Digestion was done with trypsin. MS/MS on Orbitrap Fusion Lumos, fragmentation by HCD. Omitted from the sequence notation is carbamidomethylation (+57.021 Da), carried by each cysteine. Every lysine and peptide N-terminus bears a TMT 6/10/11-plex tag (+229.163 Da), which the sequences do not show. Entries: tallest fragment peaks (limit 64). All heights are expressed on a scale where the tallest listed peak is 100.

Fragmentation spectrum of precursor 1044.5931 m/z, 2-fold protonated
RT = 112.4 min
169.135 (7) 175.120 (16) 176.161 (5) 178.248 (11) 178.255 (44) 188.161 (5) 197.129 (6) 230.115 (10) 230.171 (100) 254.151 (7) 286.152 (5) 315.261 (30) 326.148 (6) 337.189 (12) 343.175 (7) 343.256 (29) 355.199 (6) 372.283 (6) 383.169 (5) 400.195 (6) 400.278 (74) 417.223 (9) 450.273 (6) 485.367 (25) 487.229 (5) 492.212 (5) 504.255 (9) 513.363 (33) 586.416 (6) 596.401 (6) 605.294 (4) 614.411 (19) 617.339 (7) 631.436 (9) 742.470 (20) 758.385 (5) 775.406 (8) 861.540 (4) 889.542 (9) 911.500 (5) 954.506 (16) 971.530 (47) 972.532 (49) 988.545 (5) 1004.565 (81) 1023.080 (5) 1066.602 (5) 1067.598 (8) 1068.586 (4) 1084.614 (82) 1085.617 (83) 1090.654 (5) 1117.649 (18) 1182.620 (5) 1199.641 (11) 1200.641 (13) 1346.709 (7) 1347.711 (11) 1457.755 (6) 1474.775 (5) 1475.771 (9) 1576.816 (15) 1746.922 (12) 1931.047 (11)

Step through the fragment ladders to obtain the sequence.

Precursor at m/z 1044.5931 and 2+, hence neutral mass 2087.172 Da.

y ions, from the C-terminus, starting at water plus a proton (19.018):
y1 175.120: +156.102 = R
y 417.223: +242.103 = a gap consistent with N + Q
y 504.255: +87.032 = S
y 617.339: +113.084 = L/I
y 775.406: +158.067 = a gap consistent with A + S, or G + T
y 971.530: +196.124 = a gap consistent with P + V
y 1084.614: +113.084 = L/I
y 1199.641: +115.027 = D
y 1346.709: +147.068 = F
y 1474.775: +128.066 = Q
What remains between the final y ion and the whole peptide (MH+)? 613.40 = unidentified residues

The b ladder begins at 1.007 (a proton) and is read from the N-terminus:
b1 343.256: +342.249 = L/I with the terminal +229.16
b2 400.278: +57.022 = G
b3 513.363: +113.085 = L/I
b4 614.411: +101.048 = T
b5 742.470: +128.059 = Q
b6 889.542: +147.072 = F
b7 1004.565: +115.023 = D
b8 1117.649: +113.084 = L/I

So far the sequence reads LGLTQFDL[196.124 Da][158.067 Da]LS[242.103 Da]R, with masses in place of the unread parts. Each L may be isoleucine.

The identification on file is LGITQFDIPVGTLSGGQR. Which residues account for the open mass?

Gap 196.124 -> PV (196.121)
Gap 158.067 -> GT (158.069)
Gap 242.103 -> GGQ (242.102)
The peptide's calculated mass is 2087.158 Da.

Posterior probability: 99%
Matched peaks: int(PV-CO) 169.14; y1 175.12; int(PV) 197.13; int(TQ) 230.12; whole tag 230.17; int(PVG) 254.15; y2-NH3 286.15; a1 315.26; y3-NH3 343.18; b1 343.26; int(PVGT) 355.20; a2 372.28; y4-NH3 400.20; b2 400.28; y4 417.22; a3 485.37; y5-NH3 487.23; int(TQFD) 492.21; y5 504.26; b3 513.36; a4 586.42; b4-H2O 596.40; b4 614.41; y6 617.34; b5 742.47; y8-NH3 758.39; y8 775.41; a6 861.54; b6 889.54; y10-NH3 954.51; y10 971.53; y10 M+1 972.53; b7 1004.57; y11-H2O 1066.60; y11-NH3 1067.60; y11 1084.61; y11 M+1 1085.62; b8 1117.65; y12-NH3 1182.62; y12 1199.64; y12 M+1 1200.64; y13 1346.71; y13 M+1 1347.71; y14-NH3 1457.76; y14 1474.78; y14 M+1 1475.77